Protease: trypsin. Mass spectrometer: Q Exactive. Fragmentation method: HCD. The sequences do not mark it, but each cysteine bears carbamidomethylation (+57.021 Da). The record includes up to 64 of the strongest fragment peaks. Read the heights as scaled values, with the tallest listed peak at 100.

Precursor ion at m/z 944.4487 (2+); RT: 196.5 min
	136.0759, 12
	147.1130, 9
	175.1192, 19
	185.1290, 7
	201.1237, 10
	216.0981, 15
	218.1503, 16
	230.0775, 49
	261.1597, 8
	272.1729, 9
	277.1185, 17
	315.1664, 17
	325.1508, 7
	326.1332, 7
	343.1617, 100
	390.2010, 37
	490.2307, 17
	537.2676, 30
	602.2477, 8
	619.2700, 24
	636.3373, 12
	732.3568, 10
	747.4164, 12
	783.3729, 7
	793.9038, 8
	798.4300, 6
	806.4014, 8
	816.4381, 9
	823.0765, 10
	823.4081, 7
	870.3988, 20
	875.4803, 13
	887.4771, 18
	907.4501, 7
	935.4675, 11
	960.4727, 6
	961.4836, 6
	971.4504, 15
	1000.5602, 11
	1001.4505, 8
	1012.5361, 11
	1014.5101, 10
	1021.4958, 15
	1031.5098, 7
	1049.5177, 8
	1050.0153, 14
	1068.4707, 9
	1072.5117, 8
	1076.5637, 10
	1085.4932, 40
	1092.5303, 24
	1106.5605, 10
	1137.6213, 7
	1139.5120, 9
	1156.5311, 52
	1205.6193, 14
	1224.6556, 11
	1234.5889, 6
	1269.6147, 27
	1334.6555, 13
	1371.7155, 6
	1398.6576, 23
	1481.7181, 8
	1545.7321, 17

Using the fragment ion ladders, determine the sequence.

Taking the precursor at m/z 944.4487 with its charge of 2+, we get a neutral mass of 1886.883 Da.

Reading from the C-terminal end, the y series starts at water plus a proton (19.018):
y1 147.1130: +128.0952 = K
y2 218.1503: +71.0373 = A
y4 390.2010: +172.0507 = a gap (could be D + G, in either order)
y5 537.2676: +147.0666 = F
y6 636.3373: +99.0697 = V
y7 783.3729: +147.0356 = M(+15.99)
y8 870.3988: +87.0259 = S
y9 971.4504: +101.0516 = T
y10 1085.4932: +114.0428 = N
y11 1156.5311: +71.0379 = A
y12 1269.6147: +113.0836 = L/I
y13 1398.6576: +129.0429 = E
y14 1545.7321: +147.0745 = F
Subtract the last y ion from the whole peptide (MH+): 342.16 = a stretch that the mass alone does not identify

b series, read from the N-terminus, starting from a proton (1.007):
b2 230.0775: +229.0702 = a gap (could be D + N, in either order)
b3 343.1617: +113.0842 = L/I
b4 490.2307: +147.0690 = F
b5 619.2700: +129.0393 = E
b6 732.3568: +113.0868 = L/I

Reading, N- to C-terminus: <229.0702>LFELANTSM[+15.9949]VF<172.0507>AK (unresolved stretches are given as masses). Read L as L or I.

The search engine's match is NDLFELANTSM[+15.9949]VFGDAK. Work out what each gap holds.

229.0702 = ND (calculated 229.070)
172.0507 = GD (calculated 172.048)
The whole peptide comes to 1886.872 Da, against 1886.883 measured.

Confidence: 99%
Peak identities: b3 at 343.1617; y11 at 1156.5311; b2 at 230.0775; y10 at 1085.4932; y4 at 390.2010; y5 at 537.2676; y12 at 1269.6147; b5 at 619.2700; y11-CH4SO at 1092.5303; y13 at 1398.6576; y8 at 870.3988; y14 at 1545.7321; internal-FE at 277.1185; b4 at 490.2307; a3 at 315.1664; y2 at 218.1503; y9 at 971.4504; internal-NT at 216.0981; y10-CH4SO at 1021.4958; y12-CH4SO at 1205.6193; y13-CH4SO at 1334.6555; y6 at 636.3373; b6 at 732.3568; y2-NH3 at 201.1237; y10-NH3 at 1068.4707; y11-NH3 at 1139.5120; y1 at 147.1130; b5-NH3 at 602.2477; b9-NH3 at 1001.4505; y8-CH4SO at 806.4014; internal-LF at 261.1597; y9-CH4SO at 907.4501; internal-LA at 185.1290; y7 at 783.3729; b3-NH3 at 326.1332; b3-H2O at 325.1508